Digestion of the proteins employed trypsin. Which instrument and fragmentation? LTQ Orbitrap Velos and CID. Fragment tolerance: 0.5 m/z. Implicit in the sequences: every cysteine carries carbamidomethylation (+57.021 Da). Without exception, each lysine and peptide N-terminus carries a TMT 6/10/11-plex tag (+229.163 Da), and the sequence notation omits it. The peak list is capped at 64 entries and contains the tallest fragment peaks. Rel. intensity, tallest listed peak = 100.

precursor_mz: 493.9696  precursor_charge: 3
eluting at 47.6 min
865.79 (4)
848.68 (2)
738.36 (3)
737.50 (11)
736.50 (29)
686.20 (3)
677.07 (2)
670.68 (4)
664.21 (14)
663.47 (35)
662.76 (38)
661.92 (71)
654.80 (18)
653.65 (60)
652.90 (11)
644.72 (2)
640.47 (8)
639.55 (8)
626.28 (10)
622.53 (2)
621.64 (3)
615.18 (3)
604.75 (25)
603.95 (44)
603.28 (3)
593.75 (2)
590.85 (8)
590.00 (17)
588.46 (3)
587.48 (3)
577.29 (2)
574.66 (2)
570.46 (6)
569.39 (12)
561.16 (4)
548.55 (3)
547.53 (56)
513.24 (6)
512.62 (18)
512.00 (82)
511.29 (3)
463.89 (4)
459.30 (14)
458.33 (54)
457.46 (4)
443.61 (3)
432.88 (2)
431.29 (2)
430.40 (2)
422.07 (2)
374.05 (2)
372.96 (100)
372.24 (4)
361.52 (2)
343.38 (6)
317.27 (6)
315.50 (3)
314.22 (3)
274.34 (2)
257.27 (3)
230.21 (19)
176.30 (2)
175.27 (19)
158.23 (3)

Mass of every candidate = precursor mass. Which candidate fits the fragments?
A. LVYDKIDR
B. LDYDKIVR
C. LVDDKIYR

(B)

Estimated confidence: firm
Peak labels:
158.23  y1-NH3
175.27  y1
257.27  y2-NH3
274.34  y2
343.38  b1
372.96  y4 2+
458.33  b2
459.30  b2 isotope
512.00  y6 2+
547.53  b5 2+
569.39  y7 2+
603.95  b6 2+
653.65  b7 2+
736.50  b4
737.50  b4 isotope